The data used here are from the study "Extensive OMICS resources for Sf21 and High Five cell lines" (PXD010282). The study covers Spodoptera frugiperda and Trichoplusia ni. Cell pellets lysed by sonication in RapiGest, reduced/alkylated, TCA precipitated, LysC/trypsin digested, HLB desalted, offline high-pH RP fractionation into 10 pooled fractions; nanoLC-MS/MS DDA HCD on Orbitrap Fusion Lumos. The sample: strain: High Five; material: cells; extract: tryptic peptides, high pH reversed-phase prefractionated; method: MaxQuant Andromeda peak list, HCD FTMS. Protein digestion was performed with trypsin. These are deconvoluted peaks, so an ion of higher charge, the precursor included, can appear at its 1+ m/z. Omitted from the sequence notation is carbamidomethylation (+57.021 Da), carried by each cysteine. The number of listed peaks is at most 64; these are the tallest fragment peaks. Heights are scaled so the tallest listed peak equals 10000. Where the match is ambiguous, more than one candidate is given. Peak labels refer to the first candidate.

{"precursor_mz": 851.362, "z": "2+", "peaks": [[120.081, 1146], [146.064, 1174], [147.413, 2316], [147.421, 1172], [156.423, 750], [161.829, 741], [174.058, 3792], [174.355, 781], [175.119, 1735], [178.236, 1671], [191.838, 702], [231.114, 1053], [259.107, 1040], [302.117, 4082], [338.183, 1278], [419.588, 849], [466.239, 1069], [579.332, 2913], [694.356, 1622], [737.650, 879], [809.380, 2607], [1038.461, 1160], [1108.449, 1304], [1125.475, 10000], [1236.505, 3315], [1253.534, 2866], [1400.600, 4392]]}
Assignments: 175.119 y1; 338.183 y2; 466.239 y3; 579.332 y4; 694.356 y5; 809.380 y6; 1038.461 y8; 1125.475 y9; 1253.534 y10; 1400.600 y11; 174.058 b1; 302.117 b2; 1236.505 b10; 1108.449 y9-NH3; 146.064 a1; 120.081 imm F
Proposed peptide: [Acetyl]-MQFQSNDDDLQYR 99%
Modified residues: acetylation on the N-terminus
Theoretical neutral mass: 1700.7100 Da
Backbone bonds with an ion: 11 of 12
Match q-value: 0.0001
Source protein: Transcriptional activator Myb isoform X5 (LOC113499714, A0A7E5W5Z2)
Protein positions: 1-13
Observed mass: 1700.709 Da